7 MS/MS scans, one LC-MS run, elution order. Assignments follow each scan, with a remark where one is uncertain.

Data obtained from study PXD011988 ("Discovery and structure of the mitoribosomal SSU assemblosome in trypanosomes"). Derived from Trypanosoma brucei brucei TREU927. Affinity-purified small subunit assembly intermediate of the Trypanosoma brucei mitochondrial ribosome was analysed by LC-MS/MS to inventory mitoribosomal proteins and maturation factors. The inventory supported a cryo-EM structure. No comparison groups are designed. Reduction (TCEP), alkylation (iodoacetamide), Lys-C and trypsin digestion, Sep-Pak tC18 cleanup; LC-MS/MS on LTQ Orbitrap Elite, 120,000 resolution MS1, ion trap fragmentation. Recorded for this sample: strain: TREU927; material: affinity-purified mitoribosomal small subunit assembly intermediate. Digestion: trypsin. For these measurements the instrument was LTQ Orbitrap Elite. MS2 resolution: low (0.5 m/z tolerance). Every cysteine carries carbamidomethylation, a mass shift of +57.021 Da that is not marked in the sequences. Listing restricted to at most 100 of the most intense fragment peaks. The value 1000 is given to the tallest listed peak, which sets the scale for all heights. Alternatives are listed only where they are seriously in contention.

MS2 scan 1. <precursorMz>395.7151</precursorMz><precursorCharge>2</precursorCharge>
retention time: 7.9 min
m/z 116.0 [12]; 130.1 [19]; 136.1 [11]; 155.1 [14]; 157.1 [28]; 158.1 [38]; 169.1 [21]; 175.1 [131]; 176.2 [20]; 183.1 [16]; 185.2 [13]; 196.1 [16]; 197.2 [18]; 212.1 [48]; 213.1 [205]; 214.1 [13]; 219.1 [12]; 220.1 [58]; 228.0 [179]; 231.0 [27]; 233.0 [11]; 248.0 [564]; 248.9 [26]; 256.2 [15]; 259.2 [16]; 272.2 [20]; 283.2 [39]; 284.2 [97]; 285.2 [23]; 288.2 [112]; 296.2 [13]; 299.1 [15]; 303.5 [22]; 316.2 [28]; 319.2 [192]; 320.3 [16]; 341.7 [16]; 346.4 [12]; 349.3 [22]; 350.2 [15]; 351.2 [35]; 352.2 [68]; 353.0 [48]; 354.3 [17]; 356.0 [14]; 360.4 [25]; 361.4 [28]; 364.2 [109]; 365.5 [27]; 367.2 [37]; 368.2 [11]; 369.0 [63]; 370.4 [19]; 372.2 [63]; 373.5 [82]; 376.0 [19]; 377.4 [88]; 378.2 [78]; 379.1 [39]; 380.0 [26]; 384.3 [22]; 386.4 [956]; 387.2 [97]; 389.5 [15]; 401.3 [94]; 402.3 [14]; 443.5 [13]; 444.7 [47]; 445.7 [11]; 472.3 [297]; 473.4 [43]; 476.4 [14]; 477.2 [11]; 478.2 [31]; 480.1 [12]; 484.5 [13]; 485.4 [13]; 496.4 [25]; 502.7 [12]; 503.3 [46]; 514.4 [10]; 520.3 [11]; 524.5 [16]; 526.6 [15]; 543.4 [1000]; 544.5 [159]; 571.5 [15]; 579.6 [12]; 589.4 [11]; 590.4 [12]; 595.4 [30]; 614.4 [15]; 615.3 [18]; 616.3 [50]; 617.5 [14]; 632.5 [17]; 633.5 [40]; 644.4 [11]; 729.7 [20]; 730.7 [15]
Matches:
1) SCAALIR: 95%
Error: -1.3 ppm; Matched intensity: 63%; Cleavages seen: 6 of 6; From protein: Pentacotripeptide-repeat region of PRORP domain-containing protein (Tb08.4A8.560, Q57UW6); Precursor neutral mass: 789.416 Da; Order taken from the database: none
Fragment assignments: 157.1 = y1-H2O; 158.1 = y1-NH3; 175.1 = y1; 220.1 = a2; 248.0 = b2; 272.2 = y5²⁺; 288.2 = y2; 319.2 = b3; 352.2 = y6²⁺; 372.2 = b4-H2O; 384.3 = y3-NH3; 386.4 = precursor-H2O²⁺; 401.3 = y3; 402.3 = y3+i; 472.3 = y4; 473.4 = y4+i; 503.3 = b5; 543.4 = y5; 544.5 = y5+i; 616.3 = b6; 617.5 = b6+i

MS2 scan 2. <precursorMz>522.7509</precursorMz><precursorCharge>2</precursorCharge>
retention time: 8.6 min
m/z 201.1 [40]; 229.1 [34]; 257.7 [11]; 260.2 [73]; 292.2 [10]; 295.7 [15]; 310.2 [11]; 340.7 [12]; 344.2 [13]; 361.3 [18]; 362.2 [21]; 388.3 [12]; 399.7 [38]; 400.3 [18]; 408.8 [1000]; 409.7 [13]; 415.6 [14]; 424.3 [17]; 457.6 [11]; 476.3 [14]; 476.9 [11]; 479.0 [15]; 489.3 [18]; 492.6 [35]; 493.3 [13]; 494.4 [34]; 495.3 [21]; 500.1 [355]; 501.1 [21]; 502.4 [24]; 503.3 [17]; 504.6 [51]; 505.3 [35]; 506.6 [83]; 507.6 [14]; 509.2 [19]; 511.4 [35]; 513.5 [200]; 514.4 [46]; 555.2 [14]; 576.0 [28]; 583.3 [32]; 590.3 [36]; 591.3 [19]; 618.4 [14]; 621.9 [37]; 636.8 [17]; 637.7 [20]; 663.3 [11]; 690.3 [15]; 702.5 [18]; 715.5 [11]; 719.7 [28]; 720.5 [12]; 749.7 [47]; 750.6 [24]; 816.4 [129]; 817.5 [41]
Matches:
1) DLPTEQGER: 55%
Precursor neutral mass: 1043.487 Da
Fragment assignments: 201.1 = a2; 229.1 = b2; 408.8 = y7²⁺; 513.5 = precursor-H2O²⁺; 816.4 = y7; 817.5 = y7+i

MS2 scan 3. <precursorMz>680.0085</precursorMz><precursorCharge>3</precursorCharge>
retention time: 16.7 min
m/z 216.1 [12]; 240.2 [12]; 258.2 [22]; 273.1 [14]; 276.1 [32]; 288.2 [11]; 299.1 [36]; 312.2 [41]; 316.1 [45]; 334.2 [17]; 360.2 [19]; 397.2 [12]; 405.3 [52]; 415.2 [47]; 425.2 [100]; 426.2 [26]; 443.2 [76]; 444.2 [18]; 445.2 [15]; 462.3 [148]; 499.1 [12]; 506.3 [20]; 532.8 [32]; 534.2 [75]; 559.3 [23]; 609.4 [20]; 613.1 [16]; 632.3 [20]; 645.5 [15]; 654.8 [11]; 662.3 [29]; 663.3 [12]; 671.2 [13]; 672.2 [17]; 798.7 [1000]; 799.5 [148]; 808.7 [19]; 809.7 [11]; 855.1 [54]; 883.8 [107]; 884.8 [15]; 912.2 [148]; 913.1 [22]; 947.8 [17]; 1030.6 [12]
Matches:
1) SGAGGLPSASSATLSSSSTTRR: 90%
Error: -2.5 ppm; Matched intensity: 61%; Cleavages seen: 4 of 21; From protein: Enoyl-CoA hydratase/isomerase domain-containing protein (Tb11.01.1910, Q383R4); Precursor neutral mass: 2037.004 Da; Order taken from the database: S1-A3, P7-R22
Fragment assignments: 312.2 = b5-H2O; 425.2 = b6-H2O; 426.2 = b6-H2O+i; 443.2 = b6; 444.2 = b6+i; 532.8 = y16³⁺; 798.7 = y16²⁺; 855.1 = y17²⁺; 883.8 = y18²⁺; 912.2 = y19²⁺

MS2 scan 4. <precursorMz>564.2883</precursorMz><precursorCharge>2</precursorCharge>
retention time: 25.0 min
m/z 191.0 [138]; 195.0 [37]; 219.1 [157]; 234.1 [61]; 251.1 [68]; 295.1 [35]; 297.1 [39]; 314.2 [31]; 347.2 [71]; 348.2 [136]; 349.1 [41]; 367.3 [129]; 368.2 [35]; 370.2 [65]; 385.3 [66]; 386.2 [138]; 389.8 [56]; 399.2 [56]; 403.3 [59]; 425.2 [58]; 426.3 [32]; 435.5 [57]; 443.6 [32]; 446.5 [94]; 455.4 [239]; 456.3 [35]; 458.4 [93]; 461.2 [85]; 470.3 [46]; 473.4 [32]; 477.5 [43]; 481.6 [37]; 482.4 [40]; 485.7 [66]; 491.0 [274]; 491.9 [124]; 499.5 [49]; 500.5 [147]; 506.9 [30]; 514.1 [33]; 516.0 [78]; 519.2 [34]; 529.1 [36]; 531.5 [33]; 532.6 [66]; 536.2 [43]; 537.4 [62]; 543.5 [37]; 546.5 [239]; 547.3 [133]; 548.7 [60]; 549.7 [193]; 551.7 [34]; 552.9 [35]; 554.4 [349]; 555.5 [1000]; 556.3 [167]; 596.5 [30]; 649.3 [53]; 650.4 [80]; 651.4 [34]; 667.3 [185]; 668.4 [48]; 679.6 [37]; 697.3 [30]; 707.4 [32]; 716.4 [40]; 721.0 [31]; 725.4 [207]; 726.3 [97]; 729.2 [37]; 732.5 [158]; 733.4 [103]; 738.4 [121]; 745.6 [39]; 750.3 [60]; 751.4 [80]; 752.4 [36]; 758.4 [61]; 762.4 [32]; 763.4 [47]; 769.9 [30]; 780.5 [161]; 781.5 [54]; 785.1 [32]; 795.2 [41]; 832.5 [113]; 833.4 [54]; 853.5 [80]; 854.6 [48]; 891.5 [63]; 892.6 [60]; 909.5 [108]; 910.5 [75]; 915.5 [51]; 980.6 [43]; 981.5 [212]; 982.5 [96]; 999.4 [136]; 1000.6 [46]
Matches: none found
Precursor neutral mass: 1126.562 Da

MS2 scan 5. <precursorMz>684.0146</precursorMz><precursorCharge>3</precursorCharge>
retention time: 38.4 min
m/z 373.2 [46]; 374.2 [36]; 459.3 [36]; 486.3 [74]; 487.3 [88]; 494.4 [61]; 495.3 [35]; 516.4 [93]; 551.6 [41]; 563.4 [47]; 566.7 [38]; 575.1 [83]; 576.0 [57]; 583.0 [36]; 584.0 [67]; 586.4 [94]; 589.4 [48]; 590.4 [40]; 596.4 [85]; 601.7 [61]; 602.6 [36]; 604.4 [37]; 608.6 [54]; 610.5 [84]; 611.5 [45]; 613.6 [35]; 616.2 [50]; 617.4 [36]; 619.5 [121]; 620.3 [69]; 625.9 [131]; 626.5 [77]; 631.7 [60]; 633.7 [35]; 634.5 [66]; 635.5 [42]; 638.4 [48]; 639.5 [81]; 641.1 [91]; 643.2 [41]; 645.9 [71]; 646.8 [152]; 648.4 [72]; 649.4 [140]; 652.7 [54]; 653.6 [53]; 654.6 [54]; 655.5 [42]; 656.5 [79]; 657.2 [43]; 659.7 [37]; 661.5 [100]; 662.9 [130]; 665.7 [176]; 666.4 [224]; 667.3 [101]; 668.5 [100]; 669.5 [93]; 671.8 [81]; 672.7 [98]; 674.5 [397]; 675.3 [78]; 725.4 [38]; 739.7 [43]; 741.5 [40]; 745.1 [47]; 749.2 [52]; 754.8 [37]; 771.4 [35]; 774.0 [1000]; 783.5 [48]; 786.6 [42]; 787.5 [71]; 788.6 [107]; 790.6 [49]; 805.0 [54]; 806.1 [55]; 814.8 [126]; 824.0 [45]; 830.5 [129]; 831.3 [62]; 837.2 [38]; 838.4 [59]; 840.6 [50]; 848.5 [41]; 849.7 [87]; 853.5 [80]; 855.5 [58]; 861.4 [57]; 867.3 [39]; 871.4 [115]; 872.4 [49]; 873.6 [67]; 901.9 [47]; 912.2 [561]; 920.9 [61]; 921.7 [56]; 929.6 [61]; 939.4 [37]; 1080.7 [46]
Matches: unassigned
Precursor neutral mass: 2049.022 Da

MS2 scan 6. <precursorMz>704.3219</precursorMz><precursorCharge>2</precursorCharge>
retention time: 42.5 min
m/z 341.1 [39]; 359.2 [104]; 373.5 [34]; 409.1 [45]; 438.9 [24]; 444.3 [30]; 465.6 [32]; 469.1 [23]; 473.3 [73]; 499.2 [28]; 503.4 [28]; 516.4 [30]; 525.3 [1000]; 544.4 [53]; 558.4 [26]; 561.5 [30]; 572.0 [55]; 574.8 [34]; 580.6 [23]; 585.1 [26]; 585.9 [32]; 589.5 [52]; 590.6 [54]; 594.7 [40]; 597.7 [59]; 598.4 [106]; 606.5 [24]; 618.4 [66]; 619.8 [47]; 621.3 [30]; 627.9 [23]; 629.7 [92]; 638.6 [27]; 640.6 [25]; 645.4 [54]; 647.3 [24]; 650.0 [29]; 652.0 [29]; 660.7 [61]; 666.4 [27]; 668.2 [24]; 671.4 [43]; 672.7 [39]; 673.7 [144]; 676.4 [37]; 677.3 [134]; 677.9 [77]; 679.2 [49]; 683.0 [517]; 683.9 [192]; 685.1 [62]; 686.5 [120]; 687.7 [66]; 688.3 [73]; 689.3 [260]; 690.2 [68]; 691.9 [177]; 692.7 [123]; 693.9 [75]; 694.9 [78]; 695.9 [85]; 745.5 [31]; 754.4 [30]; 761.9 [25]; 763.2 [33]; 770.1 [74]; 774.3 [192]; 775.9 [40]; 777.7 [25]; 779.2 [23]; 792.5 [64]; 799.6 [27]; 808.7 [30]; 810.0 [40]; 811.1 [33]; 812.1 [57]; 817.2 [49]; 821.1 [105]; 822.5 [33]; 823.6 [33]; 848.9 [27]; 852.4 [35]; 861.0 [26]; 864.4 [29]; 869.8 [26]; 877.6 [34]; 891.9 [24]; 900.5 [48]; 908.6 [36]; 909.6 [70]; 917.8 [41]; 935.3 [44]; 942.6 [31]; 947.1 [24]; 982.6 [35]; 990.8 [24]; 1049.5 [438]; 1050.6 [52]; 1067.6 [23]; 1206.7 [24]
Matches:
1) DGWPCFTAPASAK: 90%
Error: +0.3 ppm; Matched intensity: 31%; Cleavages seen: 5 of 12; From protein: Uncharacterized protein (25N14.155, Q586K2); Precursor neutral mass: 1406.629 Da; Order taken from the database: D1-W3, P4-C5, P9-K13
Fragment assignments: 341.1 = b3-H2O; 359.2 = b3; 473.3 = y5; 525.3 = y10²⁺; 598.4 = b5-H2O; 645.4 = y7; 763.2 = b6; 774.3 = y8-H2O; 792.5 = y8; 864.4 = b7; 1049.5 = y10; 1050.6 = y10+i

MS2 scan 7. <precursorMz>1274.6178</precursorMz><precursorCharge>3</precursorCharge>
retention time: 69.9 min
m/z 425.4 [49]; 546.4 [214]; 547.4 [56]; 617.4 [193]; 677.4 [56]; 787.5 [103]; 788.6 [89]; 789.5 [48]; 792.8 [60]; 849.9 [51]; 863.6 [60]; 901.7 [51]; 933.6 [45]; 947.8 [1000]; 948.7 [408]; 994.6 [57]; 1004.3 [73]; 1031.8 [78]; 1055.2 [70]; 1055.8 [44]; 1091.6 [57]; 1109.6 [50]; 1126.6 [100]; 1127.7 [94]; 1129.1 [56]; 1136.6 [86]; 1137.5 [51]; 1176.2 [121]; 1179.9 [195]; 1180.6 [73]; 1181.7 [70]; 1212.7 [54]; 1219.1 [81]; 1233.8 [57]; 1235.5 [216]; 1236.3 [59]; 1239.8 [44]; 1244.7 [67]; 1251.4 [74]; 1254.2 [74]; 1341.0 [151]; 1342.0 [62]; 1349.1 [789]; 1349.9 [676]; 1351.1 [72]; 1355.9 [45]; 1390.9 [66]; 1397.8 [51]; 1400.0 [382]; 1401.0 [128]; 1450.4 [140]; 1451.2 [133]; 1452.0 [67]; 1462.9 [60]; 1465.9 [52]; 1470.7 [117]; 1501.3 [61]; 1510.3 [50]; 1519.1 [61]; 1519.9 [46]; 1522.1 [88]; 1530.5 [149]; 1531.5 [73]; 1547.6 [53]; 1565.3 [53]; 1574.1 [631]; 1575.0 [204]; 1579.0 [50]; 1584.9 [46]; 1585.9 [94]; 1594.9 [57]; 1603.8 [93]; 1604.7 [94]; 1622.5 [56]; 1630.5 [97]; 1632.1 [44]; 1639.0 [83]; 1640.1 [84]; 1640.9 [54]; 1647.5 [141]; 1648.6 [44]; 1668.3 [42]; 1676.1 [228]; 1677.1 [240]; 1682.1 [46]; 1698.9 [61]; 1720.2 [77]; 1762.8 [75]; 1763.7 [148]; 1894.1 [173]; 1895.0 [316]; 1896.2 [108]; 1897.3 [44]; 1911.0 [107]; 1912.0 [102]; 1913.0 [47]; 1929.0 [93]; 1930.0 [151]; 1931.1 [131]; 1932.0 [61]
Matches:
1) GLQSSGFSCTTPIQSYTIPVLDEGHDMIGLAPTGSGK: 90%
Error: +0.7 ppm; Matched intensity: 29%; Cleavages seen: 10 of 36; From protein: Probable eukaryotic initiation factor 4A (Tb11.01.0610, Q384E1); Precursor neutral mass: 3820.832 Da; Order taken from the database: G1-F7, S8-T11, P12-Q14, S15-T17, P19-L21, D22-D26, M27-I28, G29-L30, P32-K37
Fragment assignments: 546.4 = y6; 547.4 = y6+i; 617.4 = y7; 677.4 = b7; 787.5 = y9; 947.8 = y19²⁺; 1004.3 = y20²⁺; 1031.8 = y11; 1109.6 = b11-NH3; 1126.6 = b11; 1179.9 = y23²⁺; 1349.1 = y26²⁺; 1584.9 = y16; 1639.0 = b31²⁺; 1894.1 = y19; 1911.0 = b18-H2O; 1912.0 = b18-H2O+i; 1929.0 = b18